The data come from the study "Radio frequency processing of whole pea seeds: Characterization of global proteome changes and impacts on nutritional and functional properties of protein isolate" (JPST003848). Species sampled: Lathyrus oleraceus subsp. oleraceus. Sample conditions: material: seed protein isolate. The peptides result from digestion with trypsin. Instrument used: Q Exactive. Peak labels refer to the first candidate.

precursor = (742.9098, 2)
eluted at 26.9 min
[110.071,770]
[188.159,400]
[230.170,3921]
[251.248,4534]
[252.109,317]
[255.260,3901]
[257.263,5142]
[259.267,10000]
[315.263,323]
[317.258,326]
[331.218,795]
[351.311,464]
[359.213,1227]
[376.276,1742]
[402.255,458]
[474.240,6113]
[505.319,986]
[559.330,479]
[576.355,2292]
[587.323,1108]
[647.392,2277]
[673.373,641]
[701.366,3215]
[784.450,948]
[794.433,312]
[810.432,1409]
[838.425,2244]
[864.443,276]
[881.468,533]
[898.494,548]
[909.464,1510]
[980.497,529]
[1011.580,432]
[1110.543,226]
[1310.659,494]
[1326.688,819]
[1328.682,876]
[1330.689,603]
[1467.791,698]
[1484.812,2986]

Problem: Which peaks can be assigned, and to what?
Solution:
376.276: y1 +K(tmt)
505.319: y2 +E
576.355: y3 +A
647.392: y4 +A
784.450: y5 +H
898.494: y6 +N
1011.580: y7 +I
359.213: b1 +(tmt)-E
474.240: b2 +D
587.323: b3 +I
701.366: b4 +N
838.425: b5 +H
909.464: b6 +A
980.497: b7 +A
881.468: y6-NH3
331.218: a1
559.330: a3
673.373: a4
810.432: a5
1484.812: prec
252.109: NH internal
110.071: immonium H
230.170: intact tag

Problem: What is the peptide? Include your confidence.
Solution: (tmt)-EDINHAAEK(tmt)
Est. probability: 99%

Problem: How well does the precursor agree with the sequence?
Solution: The error is +0.9 ppm relative to the theoretical m/z of 742.9091.